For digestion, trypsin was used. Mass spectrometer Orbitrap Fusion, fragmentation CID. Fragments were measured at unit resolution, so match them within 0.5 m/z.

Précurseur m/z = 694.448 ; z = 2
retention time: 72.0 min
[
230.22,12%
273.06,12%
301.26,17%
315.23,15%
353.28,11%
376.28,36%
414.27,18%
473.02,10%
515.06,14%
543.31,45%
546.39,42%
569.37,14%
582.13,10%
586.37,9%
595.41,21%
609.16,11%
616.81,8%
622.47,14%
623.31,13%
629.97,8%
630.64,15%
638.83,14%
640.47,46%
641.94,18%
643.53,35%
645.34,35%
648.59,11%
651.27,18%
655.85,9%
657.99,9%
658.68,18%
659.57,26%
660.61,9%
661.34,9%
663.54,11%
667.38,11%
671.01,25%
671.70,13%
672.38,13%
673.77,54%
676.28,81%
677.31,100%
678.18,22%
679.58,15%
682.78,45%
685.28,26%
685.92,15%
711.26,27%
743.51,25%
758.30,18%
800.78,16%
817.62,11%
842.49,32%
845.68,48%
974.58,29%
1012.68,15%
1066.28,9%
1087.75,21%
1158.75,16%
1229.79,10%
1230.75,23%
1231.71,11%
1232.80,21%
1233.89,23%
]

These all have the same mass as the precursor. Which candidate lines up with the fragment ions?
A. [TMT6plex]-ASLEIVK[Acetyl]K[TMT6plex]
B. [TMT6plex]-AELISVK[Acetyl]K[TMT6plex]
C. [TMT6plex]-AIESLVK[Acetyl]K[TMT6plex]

Final answer: C, [TMT6plex]-AIESLVK[Acetyl]K[TMT6plex].

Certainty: 99%
Peak annotations: y1+ = 376.28, y2+ = 546.39, y3+ = 645.34, y5+ = 845.68, y6+ = 974.58, y7+ = 1087.75, b1+ = 301.26, b2+ = 414.27, b3+ = 543.31, b5+ = 743.51, b6+ = 842.49, b7+ = 1012.68